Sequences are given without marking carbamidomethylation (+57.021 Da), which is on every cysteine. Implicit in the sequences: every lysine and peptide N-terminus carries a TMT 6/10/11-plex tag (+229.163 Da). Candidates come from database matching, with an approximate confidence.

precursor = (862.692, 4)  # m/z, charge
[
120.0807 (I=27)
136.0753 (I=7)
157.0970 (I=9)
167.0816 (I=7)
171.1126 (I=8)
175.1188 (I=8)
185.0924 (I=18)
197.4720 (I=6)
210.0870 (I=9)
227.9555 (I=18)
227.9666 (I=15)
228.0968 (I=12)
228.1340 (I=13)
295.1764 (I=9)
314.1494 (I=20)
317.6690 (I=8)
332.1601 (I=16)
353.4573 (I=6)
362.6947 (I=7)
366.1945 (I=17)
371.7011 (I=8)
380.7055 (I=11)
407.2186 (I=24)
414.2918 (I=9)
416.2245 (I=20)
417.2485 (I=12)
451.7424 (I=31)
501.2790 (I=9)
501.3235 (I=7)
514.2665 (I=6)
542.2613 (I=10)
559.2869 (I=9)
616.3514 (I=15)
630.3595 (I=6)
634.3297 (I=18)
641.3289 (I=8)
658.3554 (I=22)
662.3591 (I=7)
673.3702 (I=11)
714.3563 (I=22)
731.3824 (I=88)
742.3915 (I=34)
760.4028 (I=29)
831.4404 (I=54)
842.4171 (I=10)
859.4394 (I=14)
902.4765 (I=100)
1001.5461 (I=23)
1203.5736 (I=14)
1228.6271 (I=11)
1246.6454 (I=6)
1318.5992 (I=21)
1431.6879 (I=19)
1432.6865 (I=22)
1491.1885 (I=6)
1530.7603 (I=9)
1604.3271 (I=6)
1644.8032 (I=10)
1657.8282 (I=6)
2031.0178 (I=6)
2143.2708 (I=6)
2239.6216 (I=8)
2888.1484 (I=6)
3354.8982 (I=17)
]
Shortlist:
* ALSDGSAAVGSTIPSFLNVIDTNEQPPTFNR [99%]
Modifications: only the fixed ones
Monoisotopic mass: 3446.7521 Da
Intensity explained: 70%
Bonds covered: 18 of 30
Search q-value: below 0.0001
From protein: V-type proton ATPase subunit a (Vha100-2, Q9VE75)
Species: Drosophila melanogaster
Neutral mass: 3446.739 Da
Matched peaks:
175.1188: y(1)
634.3297: y(5)
317.6690: y(5)^2
731.3824: y(6)
366.1945: y(6)^2
859.4394: y(7)
1203.5736: y(10)
1318.5992: y(11)
1431.6879: y(12)
1530.7603: y(13)
1644.8032: y(14)
414.2918: b(2)
501.3235: b(3)
616.3514: b(4)
673.3702: b(5)
760.4028: b(6)
831.4404: b(7)
902.4765: b(8)
1001.5461: b(9)
1246.6454: b(12)
714.3563: y(6)-NH3
842.4171: y(7)-NH3
742.3915: b(6)-H2O
1228.6271: b(12)-H2O
157.0970: internal VG
167.0816: internal PS-H2O
171.1126: internal AV
185.0924: internal PS
228.1340: internal LN
314.1494: internal PSF-H2O
332.1601: internal PSF
559.2869: internal PSFLN
658.3554: internal PSFLNV
120.0807: F immonium
1432.6865: y(12)+i

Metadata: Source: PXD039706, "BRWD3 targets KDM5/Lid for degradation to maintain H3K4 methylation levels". The sample was prepared from Drosophila melanogaster. Recorded for this sample: material: embryos; time: 18-24 h after egg laying; extract: anti-HA immunoprecipitation; mixed conditions: BRWD3-HA IP and Oregon-R control IP, 3 replicates each. Peptides were generated by digestion with trypsin. Acquisition: HCD on Orbitrap Fusion.